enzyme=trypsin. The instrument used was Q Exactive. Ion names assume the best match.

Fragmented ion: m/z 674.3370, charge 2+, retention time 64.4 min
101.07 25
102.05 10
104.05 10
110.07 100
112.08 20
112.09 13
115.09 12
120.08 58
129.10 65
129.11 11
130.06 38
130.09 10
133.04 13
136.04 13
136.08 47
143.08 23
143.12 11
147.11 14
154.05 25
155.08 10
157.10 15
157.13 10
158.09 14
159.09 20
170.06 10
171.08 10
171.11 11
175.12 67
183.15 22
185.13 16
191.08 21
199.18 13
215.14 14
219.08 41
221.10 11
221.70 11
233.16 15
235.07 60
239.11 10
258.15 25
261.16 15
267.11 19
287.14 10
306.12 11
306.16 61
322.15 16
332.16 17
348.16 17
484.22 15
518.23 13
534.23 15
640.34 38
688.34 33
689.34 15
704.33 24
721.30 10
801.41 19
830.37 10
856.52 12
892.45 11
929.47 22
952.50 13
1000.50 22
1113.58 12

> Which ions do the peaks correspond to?
175.12  y1
306.16  y2
518.23  y4
688.34  y6
801.41  y7
929.47  y8
1000.50  y9
235.07  b2
348.16  b3
158.09  y1-NH3
171.08  b2-CH4SO
332.16  int M(ox)IA
101.07  Imm-Q
104.05  Imm-M
112.09  Imm-R-NH3

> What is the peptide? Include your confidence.
SM(ox)IAQLGLPDMR
Estimated confidence: 99%

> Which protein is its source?
1-deoxy-D-xylulose 5-phosphate reductoisomerase (dxr, A0A0K2GA35), residues 254 to 265.

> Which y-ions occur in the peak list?
y1, y2, y4, y6, y7, y8 and y9.

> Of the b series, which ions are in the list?
b2 and b3.

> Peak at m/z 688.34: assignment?
What appears at m/z 688.34 is y6, namely the last 6 residues (GLPDMR), charge 1+.